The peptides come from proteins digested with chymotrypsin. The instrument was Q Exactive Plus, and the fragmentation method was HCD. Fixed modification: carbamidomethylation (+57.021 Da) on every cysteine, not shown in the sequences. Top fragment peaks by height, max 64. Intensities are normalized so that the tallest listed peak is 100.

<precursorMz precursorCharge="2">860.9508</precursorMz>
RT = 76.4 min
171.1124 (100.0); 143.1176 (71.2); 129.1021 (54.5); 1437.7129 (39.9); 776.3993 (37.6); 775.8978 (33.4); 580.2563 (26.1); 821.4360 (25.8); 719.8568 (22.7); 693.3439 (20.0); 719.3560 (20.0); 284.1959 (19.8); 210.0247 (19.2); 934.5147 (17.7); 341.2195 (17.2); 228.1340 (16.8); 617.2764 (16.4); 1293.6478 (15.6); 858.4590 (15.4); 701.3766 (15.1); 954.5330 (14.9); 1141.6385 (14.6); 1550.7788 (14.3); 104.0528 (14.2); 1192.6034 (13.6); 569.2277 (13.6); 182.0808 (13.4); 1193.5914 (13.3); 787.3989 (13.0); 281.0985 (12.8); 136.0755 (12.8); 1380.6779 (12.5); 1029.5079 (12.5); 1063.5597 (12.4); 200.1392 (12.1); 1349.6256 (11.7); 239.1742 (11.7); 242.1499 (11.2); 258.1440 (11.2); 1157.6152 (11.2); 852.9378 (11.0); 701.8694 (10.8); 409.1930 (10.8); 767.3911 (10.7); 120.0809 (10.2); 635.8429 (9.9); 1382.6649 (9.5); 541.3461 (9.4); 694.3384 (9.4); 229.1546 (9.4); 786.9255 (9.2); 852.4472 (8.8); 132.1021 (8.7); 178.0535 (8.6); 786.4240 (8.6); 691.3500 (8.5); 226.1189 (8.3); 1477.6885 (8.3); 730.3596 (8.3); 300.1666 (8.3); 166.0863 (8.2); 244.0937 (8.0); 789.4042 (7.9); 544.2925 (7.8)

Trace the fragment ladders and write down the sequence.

Charge 2+ and m/z 860.9508 put the neutral mass of the precursor at 1719.887 Da.

From the C-terminus, the y series, with water plus one proton (19.018) as its origin:
y2 281.0985: +262.0807 = possibly D + F, or D + M(+15.99), or M + M (order not shown)
y3 409.1930: +128.0945 = K
y5 580.2563: +171.0633 = possibly G + N (order not shown)
y6 693.3439: +113.0876 = L/I
y7 821.4360: +128.0921 = K
y8 934.5147: +113.0787 = L/I
y9 1063.5597: +129.0450 = E
y10 1192.6034: +129.0437 = E
y11 1293.6478: +101.0444 = T
y12 1380.6779: +87.0301 = S
y13 1437.7129: +57.0350 = G
y14 1550.7788: +113.0659 = L/I
Taking the last y ion from MH+ leaves 170.12 = possibly A + V, or G + L/I (order not shown)

b series, reading in from the N-terminus, initial value a proton (1.007):
b2 171.1124: +170.1051 = possibly A + V, or G + L/I (order not shown)
b3 284.1959: +113.0835 = L/I
b4 341.2195: +57.0236 = G
b(n) 1141.6385: +800.4190 = a stretch of undetermined residues

That gives [gap 170.1051]LGSTEELKL[gap 171.0633]K[gap 262.0807]; these steps do not settle the rest. Leu and Ile weigh the same, so both are written L.

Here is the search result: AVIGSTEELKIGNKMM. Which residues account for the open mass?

The gap of 170.1051 is AV, calculated 170.106.
The gap of 171.0633 is GN, calculated 171.064.
The gap of 262.0807 is MM, calculated 262.081.
The whole peptide comes to 1719.890 Da, against 1719.887 measured.

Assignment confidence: 0.99
Interpreted peaks:
immonium M	104.0528
a2	143.1176
b2	171.1124
internal IGS	258.1440
y2	281.0985
b3	284.1959
internal GNK	300.1666
b4	341.2195
y3	409.1930
y5	580.2563
y6	693.3439
y13 2+	719.3560
y13 2+ isotope	719.8568
y14-NH3 2+	767.3911
y14 2+	775.8978
y14 2+ isotope	776.3993
b15 2+	786.4240
b15 2+ isotope	786.9255
y7	821.4360
y8	934.5147
y9	1063.5597
b11	1141.6385
y10	1192.6034
y11	1293.6478
y12	1380.6779
y13	1437.7129
y14	1550.7788